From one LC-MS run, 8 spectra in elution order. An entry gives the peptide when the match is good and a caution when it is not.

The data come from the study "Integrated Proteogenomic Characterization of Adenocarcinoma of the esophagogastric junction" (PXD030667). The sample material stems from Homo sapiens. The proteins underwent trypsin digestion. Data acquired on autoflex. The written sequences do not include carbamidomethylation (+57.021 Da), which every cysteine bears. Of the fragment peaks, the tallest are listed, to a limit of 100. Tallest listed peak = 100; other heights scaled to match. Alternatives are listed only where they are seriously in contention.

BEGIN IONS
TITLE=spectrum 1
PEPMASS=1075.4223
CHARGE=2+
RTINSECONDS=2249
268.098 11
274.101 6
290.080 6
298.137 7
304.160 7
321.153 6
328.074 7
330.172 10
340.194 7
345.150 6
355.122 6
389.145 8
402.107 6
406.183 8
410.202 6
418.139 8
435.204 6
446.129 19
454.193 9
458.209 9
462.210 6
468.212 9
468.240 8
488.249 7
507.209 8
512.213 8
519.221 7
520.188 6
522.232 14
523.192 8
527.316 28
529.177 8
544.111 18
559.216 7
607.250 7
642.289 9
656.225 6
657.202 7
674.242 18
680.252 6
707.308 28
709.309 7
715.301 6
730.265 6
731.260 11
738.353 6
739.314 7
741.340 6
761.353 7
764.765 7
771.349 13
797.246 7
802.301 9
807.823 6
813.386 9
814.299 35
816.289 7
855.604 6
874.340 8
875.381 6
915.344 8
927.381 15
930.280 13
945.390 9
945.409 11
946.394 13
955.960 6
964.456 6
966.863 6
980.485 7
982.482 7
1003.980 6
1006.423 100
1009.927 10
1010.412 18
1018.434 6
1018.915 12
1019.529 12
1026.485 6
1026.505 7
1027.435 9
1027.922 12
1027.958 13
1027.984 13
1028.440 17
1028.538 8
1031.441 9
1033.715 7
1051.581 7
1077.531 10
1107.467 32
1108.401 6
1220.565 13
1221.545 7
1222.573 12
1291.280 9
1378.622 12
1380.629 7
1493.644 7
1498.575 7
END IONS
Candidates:
1. S(ph)SECLDGTLTPSDGQSMER (tentative, 55%)
2. SS(ph)ECLDGTLTPSDGQSMER (tentative, 45%)
Peak annotations (top candidate):
- y2 +ER, 304.160
- y3 +M, 435.204
- y4 +S, 522.232
- y6 +GQ, 707.308
- y9 +PSD, 1006.423
- y10 +T, 1107.467
- y11 +L, 1220.565
- y13 +GT, 1378.622
- y14 +D, 1493.644
- b4, 544.111
- b5 +L, 657.202
- b8 +DGT, 930.280
- y16-NH3++, 875.381
- b4-H3PO4, 446.129
- b5-H3PO4, 559.216
- b6-H3PO4, 674.242
- b7-H3PO4, 731.260
- b9-H3PO4, 945.390
- DGT internal, 274.101
- CLD internal, 389.145

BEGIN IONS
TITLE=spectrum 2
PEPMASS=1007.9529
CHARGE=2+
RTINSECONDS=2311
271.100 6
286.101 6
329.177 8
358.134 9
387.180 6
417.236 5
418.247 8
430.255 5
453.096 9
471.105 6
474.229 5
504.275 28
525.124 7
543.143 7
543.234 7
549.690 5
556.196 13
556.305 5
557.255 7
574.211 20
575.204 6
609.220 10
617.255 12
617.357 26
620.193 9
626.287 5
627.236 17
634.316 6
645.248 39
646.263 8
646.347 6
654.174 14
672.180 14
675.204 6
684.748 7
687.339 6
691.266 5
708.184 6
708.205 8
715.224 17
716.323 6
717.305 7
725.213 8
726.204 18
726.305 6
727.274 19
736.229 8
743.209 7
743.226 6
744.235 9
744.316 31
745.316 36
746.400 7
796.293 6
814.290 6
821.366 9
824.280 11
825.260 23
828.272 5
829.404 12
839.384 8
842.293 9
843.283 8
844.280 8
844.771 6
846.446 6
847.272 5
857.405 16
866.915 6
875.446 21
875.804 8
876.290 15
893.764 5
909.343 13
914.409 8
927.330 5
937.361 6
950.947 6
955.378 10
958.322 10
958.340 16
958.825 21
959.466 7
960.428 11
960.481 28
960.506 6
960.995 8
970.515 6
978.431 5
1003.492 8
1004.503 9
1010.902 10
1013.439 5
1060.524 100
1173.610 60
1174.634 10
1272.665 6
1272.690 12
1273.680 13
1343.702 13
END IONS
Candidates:
1. S(ph)NSSSEAVLGQEELSAQAK (tentative, 60%)
2. SNS(ph)SSEAVLGQEELSAQAK (speculative, 20%)
3. SNSS(ph)SEAVLGQEELSAQAK (speculative, 15%)
Peak annotations (top candidate):
- y5, 504.275
- y6 +L, 617.357
- y7 +E, 746.400
- y8 +E, 875.446
- y9 +Q, 1003.492
- y10 +G, 1060.524
- y11 +L, 1173.610
- y12 +V, 1272.690
- y13 +A, 1343.702
- b5, 543.143
- b6 +E, 672.180
- b7 +A, 743.226
- b8 +V, 842.293
- b9 +L, 955.378
- y3-NH3, 329.177
- b3-H3PO4, 271.100
- b4-H3PO4, 358.134
- b5-H2O, 525.124
- b6-H3PO4, 574.211
- b6-H2O, 654.174
- b7-H3PO4, 645.248
- b7-H2O, 725.213
- b7-NH3, 726.204
- b8-H3PO4, 744.316
- b8-H2O, 824.280
- b8-NH3, 825.260
- b9-H3PO4, 857.405
- b9-H2O, 937.361
- b10-H3PO4, 914.409
- a7, 715.224
- a8, 814.290
- y9 isotope, 1004.503

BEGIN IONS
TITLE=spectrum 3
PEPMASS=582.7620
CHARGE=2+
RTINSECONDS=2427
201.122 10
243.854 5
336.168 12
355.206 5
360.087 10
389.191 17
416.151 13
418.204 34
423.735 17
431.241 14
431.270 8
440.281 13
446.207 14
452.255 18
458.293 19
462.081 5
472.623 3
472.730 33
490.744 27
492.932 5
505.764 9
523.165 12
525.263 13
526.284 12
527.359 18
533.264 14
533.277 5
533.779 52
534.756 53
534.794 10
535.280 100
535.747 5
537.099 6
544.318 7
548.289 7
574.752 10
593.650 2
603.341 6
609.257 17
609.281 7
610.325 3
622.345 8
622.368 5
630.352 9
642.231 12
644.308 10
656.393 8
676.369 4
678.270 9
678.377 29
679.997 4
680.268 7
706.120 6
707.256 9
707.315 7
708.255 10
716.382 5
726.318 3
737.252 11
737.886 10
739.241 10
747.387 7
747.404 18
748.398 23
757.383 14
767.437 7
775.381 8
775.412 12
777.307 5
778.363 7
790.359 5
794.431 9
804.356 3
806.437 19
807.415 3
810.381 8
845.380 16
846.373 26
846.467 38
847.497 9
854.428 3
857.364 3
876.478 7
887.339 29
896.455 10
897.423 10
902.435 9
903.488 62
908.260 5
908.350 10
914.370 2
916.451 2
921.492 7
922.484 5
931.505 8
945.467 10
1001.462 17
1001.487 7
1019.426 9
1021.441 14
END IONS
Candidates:
1. YGVS(ph)GYPTLK (firm, 99%)
Precursor mass error: -14.5 ppm
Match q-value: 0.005
Order not fixed by the main ion series: G5-Y6, P7-K10
Peak annotations:
- y4, 458.293
- y6 +GY, 678.377
- y7 +S(ph), 845.380
- y8++ +V, 472.730
- y9 +G, 1001.462
- b6, 707.256
- y4-H2O, 440.281
- y5-H2O, 603.341
- y7-H3PO4, 747.404
- y8-H3PO4, 846.467
- y8-H3PO4++, 423.735
- y9-H3PO4, 903.488
- y9-H3PO4++, 452.255
- b5-H3PO4, 446.207
- b6-H3PO4, 609.257
- b8-H2O, 887.339
- prec-H3PO4++, 533.779

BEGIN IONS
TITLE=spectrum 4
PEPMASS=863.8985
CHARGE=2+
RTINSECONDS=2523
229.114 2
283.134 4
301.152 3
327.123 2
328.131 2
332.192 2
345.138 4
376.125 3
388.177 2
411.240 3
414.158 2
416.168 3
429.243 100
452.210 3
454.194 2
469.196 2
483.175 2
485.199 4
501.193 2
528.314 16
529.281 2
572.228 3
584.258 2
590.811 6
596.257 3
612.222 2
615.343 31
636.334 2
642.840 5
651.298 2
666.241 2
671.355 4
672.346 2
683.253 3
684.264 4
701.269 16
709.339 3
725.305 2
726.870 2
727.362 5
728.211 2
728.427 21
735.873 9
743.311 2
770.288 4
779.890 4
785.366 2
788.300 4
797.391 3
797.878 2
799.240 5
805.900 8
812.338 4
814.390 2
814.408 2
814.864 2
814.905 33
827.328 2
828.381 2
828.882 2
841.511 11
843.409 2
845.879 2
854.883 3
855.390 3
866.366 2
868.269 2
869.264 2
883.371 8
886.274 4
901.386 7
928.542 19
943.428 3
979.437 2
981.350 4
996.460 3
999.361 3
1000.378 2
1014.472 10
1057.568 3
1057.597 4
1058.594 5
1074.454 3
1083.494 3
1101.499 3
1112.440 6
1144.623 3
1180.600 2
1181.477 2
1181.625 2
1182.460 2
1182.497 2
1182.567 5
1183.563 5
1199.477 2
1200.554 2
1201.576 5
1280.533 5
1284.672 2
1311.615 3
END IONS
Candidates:
1. ASEGAS(ph)SESLLSVPGQK (good, 95%)
Precursor mass error: +0.1 ppm
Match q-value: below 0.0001
Order not fixed by the main ion series: S2-G4, G15-K17
Peak annotations:
- y3 +GQK, 332.192
- y4 +P, 429.243
- y5 +V, 528.314
- y6 +S, 615.343
- y7 +L, 728.427
- y8 +L, 841.511
- y9 +S, 928.542
- y10 +E, 1057.597
- y11 +S, 1144.623
- y12 +S(ph), 1311.615
- y16++, 828.381
- b4, 345.138
- b8, 799.240
- b9 +S, 886.274
- b10 +L, 999.361
- b11 +L, 1112.440
- b12 +S, 1199.477
- y13-H3PO4, 1284.672
- y13-H3PO4++, 642.840
- y14-H3PO4++, 671.355
- y15-H3PO4++, 735.873
- b4-H2O, 327.123
- b6-H3PO4, 485.199
- b7-H3PO4, 572.228
- b8-H3PO4, 701.269
- b9-H3PO4, 788.300
- b9-H2O, 868.269
- b10-H3PO4, 901.386
- b10-H2O, 981.350
- b11-H3PO4, 1014.472
- b12-H3PO4, 1101.499
- b12-H2O, 1181.477
- b13-H3PO4, 1200.554
- b13-H2O, 1280.533
- prec-H3PO4++, 814.905
- prec-H2O++, 854.883
- prec-NH3++, 855.390
- y16++ isotope, 828.882

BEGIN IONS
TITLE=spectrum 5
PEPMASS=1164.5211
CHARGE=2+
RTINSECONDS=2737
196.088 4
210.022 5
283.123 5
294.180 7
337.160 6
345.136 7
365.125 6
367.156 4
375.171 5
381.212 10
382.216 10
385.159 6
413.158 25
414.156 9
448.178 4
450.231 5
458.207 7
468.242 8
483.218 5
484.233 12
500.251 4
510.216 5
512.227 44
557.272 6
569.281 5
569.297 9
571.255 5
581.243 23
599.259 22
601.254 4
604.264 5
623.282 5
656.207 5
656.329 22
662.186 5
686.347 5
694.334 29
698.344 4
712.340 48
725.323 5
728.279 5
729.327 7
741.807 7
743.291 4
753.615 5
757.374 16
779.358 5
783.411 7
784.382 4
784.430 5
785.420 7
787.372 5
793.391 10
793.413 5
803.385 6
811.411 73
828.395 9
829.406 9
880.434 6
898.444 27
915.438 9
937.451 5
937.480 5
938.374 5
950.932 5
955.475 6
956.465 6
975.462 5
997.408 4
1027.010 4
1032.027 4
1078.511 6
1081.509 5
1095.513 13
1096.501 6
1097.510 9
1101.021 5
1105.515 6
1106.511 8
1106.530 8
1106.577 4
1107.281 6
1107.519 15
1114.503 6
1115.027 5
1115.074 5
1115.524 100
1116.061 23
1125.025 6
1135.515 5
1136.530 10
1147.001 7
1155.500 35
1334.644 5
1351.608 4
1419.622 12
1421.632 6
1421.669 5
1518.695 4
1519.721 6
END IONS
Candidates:
1. HGSMVSLVSGAS(ph)GYSATSTSSFK (good, 95%)
Precursor mass error: +5.8 ppm
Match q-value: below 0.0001
Order not fixed by the main ion series: H1-M4, A11-S12, F22-K23
Peak annotations:
- y2 +FK, 294.180
- y3 +S, 381.212
- y4 +S, 468.242
- y5 +T, 569.297
- y6 +S, 656.329
- y7 +T, 757.374
- y8 +A, 828.395
- y9 +S, 915.438
- y10 +Y, 1078.511
- y11 +G, 1135.515
- b4, 413.158
- b5 +V, 512.227
- b6 +S, 599.259
- b7 +L, 712.340
- b8 +V, 811.411
- b9 +S, 898.444
- b10 +G, 955.475
- y4-H2O, 450.231
- y15-H3PO4, 1419.622
- y16-H3PO4, 1518.695
- b6-H2O, 581.243
- b7-H2O, 694.334
- b8-H2O, 793.413
- b9-H2O, 880.434
- b10-H2O, 937.451
- b12-H3PO4, 1095.513
- b15-H2O++, 741.807
- a5, 484.233
- a8, 783.411
- prec-H3PO4++, 1115.524
- prec-H2O++, 1155.500
- GSMV internal, 375.171

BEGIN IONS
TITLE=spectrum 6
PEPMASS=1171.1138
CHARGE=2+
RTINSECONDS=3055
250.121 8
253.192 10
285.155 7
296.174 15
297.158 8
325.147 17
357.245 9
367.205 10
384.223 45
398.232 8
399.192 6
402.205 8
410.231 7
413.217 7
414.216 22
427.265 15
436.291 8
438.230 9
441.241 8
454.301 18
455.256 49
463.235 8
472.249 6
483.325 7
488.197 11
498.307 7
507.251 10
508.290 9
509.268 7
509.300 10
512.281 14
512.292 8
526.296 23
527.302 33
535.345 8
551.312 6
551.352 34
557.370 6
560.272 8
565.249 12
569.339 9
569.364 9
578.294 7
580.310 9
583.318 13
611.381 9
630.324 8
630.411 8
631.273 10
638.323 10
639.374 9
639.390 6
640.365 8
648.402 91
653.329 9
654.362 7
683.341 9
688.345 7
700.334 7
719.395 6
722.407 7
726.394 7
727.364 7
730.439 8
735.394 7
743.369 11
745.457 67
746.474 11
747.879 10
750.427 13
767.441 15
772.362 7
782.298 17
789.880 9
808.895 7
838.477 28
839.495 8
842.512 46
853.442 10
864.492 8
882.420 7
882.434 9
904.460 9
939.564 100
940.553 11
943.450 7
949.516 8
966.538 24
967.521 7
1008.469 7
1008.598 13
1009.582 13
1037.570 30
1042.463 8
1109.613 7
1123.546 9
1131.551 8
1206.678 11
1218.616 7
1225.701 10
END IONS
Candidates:
1. AAALQALQAQAPTS(ph)PPPPPPPLK (good, 90%)
2. AAALQALQAQAPT(ph)SPPPPPPPLK (speculative, 10%)
Precursor mass error: -4.8 ppm
Order not fixed by the main ion series: A1-Q5, L7-Q8, P12-S14, P21-K23
Peak annotations (top candidate):
- y3 +PLK, 357.245
- y4 +P, 454.301
- y5 +P, 551.352
- y6 +P, 648.402
- y7 +P, 745.457
- y8 +P, 842.512
- y9 +P, 939.564
- y13++, 688.345
- b5, 455.256
- b6 +A, 526.296
- b8 +LQ, 767.441
- b9 +A, 838.477
- b10 +Q, 966.538
- b11 +A, 1037.570
- y4-H2O, 436.291
- y12-H3PO4, 1206.678
- y14-H2O++, 743.369
- b5-NH3, 438.230
- b6-H2O, 508.290
- b6-NH3, 509.268
- b10-NH3, 949.516
- a5, 427.265
- a11, 1009.582
- AALQ internal, 384.223
- QALQ internal, 441.241
- PPPPPP internal, 583.318

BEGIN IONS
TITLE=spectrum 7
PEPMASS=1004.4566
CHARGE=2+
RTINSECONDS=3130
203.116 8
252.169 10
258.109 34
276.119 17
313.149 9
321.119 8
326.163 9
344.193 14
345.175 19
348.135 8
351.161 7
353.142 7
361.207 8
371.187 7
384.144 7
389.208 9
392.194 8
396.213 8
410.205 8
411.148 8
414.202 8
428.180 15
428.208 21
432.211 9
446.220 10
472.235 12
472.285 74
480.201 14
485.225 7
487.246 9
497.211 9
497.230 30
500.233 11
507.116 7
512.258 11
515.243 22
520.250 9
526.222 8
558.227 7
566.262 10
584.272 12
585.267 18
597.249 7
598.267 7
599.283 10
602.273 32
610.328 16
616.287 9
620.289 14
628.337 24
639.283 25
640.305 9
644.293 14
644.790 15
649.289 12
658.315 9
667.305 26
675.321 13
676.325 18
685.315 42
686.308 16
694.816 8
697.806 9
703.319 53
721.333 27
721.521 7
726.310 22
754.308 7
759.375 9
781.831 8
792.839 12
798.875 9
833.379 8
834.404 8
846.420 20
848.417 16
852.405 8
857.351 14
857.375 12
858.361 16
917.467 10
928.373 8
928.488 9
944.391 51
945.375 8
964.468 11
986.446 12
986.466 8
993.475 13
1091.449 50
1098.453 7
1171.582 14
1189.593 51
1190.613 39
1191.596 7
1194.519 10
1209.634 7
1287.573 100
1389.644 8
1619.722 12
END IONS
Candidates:
1. STSLGSSTPVFSMSS(ph)PISR (good, 95%)
Precursor mass error: -1.7 ppm
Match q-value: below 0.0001
Order not fixed by the main ion series: S1-S3, P9-V10, P16-R19
Peak annotations:
- y4, 472.285
- y5 +S(ph), 639.283
- y6 +S, 726.310
- y7 +M, 857.351
- y8 +S, 944.391
- y9 +F, 1091.449
- y11 +PV, 1287.573
- y11++, 644.293
- y12++ +T, 694.816
- y15 +GSS, 1619.722
- b3 +STS, 276.119
- b4 +L, 389.208
- b5 +G, 446.220
- b7 +SS, 620.289
- b8 +T, 721.333
- b10 +PV, 917.467
- y6-H3PO4, 628.337
- y7-H3PO4, 759.375
- y8-H3PO4, 846.420
- y9-H3PO4, 993.475
- y11-H3PO4, 1189.593
- y12-NH3++, 686.308
- b3-H2O, 258.109
- b4-H2O, 371.187
- b5-H2O, 428.208
- b6-H2O, 515.243
- b7-H2O, 602.273
- b8-H2O, 703.319
- a4, 361.207
- PVF internal, 344.193
- SLGS internal, 345.175
- y11++ isotope, 644.790

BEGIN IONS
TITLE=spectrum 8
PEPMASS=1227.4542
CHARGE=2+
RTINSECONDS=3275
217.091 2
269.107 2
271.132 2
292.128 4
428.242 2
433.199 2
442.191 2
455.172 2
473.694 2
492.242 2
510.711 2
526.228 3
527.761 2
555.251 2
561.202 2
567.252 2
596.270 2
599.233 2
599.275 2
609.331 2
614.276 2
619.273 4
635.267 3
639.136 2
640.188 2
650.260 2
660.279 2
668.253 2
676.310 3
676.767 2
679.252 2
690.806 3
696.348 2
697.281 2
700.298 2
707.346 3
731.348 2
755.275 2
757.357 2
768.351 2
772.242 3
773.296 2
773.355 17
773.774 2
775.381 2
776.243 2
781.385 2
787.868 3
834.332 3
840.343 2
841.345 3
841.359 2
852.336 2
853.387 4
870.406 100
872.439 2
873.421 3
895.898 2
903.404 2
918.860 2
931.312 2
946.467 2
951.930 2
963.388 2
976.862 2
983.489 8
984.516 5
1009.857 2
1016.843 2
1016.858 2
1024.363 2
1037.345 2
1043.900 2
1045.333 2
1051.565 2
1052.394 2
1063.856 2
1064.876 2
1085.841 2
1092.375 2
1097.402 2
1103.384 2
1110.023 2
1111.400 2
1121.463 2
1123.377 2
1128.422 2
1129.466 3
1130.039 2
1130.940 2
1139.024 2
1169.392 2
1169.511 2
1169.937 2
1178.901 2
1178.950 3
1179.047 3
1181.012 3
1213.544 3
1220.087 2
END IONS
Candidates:
1. YAGLDDT(ph)DS(ph)EDELPPGWEER (firm, 99%)
Precursor mass error: -1.9 ppm
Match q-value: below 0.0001
Order not fixed by the main ion series: Y1-G3, L4-D6, T7-D8, S9-E10, D11-E12, E18-R20
Peak annotations:
- y3 +EER, 433.199
- y4 +W, 619.273
- y5 +G, 676.310
- y6 +P, 773.355
- y7 +P, 870.406
- y8 +L, 983.489
- y10++ +DE, 614.276
- b3 +YAG, 292.128
- b6 +LDD, 635.267
- b8 +T(ph)D, 931.312
- y7-NH3, 853.387
- y15-H3PO4++, 918.860
- y16-NH3++, 1016.843
- PPGWE internal, 567.252